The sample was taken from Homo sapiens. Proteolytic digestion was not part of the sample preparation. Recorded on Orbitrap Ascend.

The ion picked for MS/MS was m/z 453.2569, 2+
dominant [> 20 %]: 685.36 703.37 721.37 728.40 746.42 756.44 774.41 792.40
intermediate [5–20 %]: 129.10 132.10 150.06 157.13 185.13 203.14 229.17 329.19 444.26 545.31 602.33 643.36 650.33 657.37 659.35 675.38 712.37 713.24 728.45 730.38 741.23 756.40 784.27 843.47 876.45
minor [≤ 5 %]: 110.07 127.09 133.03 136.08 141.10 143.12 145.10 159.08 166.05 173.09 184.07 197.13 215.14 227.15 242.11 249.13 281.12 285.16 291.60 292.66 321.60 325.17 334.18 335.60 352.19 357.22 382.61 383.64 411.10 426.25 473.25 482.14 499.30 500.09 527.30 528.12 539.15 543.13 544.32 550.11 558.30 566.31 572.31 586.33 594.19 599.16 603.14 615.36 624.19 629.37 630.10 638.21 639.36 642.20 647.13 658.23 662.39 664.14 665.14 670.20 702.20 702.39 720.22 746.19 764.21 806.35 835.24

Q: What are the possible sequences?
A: RTVSTGTAL
Chance of being right: 99%
Also possible: n/a

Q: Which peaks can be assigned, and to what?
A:
  685.36 b7-H2O
  774.41 b8
  703.37 b7
  746.42 a8
  203.14 y2
  602.33 b6
  675.38 a7
  132.10 y1
  444.26 b4
  545.31 b5
  756.40 b8-H2O
  357.22 b3
  426.25 b4-H2O
  527.30 b5-H2O
  352.19 b7²⁺
  292.66 b6-H2O²⁺
Likely co-fragmented peptide: IAASRSAVM, 2+, precursor 453.25. Ions: y1 150.06, b2 185.13, y2 249.13, b5 499.30, b6 586.33, y6 650.33, b7 657.37, y7 721.37, b8 756.44, y8 792.40